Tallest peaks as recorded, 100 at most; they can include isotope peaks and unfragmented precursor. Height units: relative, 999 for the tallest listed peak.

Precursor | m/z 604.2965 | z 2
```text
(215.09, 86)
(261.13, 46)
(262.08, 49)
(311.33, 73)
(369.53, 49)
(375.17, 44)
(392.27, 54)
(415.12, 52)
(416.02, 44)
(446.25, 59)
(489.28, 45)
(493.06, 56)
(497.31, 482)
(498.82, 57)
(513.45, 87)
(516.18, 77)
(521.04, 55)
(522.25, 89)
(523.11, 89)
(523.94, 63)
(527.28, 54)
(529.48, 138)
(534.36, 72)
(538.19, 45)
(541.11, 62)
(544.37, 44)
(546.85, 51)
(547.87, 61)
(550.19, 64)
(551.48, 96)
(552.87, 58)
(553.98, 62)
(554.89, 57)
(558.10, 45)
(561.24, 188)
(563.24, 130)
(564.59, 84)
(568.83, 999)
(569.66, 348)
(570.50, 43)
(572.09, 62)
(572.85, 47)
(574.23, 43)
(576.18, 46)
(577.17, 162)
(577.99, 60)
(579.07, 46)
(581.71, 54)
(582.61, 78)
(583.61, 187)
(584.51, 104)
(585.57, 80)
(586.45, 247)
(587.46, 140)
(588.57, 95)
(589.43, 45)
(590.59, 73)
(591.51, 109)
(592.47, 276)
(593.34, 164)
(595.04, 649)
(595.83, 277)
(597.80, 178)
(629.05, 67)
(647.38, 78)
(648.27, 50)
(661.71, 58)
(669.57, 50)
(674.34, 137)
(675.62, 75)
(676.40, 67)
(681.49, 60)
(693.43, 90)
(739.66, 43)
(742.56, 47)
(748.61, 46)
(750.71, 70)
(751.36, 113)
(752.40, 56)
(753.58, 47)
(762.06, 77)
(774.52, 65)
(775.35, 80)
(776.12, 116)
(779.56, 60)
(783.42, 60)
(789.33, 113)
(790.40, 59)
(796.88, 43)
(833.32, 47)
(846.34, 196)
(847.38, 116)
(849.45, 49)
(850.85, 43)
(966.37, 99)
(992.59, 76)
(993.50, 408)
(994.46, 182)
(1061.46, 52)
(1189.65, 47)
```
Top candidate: VDFGDIDGLEK
ID confidence: almost certain, 99%
Theoretical neutral mass: 1206.5768 Da | Mass error: +1.3 ppm | Explained intensity: 27% | Cleavages seen: 7 of 10 | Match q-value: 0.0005 | Precursor neutral mass: 1206.578 Da | Stretches of unproven order: V1-D2, G8-E10
Peak assignments: b2 215.09, y4 446.25, y9++ 497.31, b5-H2O 516.18, y5 561.24, precursor-H2O++ 595.04, b6 647.38, y6 674.34, y7 789.33, y7 13C 790.40, y8 846.34, y8 13C 847.38, y9 993.50, y9 13C 994.46, b10 1061.46

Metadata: The sample was digested using trypsin. Fragment ions were generated by CID. Expect fragment mass errors of up to 0.5 m/z.